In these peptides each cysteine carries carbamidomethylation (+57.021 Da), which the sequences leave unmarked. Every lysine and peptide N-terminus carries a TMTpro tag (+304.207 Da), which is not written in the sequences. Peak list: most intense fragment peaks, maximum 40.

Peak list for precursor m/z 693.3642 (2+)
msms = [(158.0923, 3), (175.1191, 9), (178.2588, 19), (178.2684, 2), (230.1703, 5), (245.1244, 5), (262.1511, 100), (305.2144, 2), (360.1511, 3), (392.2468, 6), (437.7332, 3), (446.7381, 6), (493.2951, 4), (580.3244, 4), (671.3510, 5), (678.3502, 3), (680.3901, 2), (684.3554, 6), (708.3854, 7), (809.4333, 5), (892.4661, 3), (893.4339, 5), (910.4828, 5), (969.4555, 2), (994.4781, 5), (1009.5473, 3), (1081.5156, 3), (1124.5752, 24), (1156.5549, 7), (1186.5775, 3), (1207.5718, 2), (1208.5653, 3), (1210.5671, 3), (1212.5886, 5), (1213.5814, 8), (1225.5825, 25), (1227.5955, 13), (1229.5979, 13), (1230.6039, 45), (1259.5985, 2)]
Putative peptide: STSQTTVDSR, probability 99%
PTMs: only the fixed ones
Molecular formula: C49[13C]7H97N15[15N]2O23
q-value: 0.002
Protein: Ubiquinone biosynthesis O-methyltransferase, mitochondrial (Coq3, Q8BMS4)
Neutral mass: 1384.714 Da
Fragment annotation: 262.1511: y(2) | 1124.5752: b(8) | 175.1191: y(1) | 708.3854: b(4) | 684.3554: precursor-H2O 2+ | 392.2468: b(1) | 245.1244: y(2)-NH3 | 893.4339: y(8) | 809.4333: b(5) | 910.4828: b(6) | 994.4781: y(9) | 580.3244: b(3) | 493.2951: b(2) | 892.4661: b(6)-H2O | 1009.5473: b(7) | 158.0923: y(1)-NH3 | 360.1511: y(3)-NH3 | 305.2144: tag ion | 680.3901: a(4)

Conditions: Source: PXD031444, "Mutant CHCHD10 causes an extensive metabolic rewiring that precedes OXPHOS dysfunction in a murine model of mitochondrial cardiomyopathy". Sample from Mus musculus. The sample: material: heart. Digestion of the proteins employed trypsin. The instrument in this experiment was Orbitrap Fusion Lumos; ions were fragmented by HCD.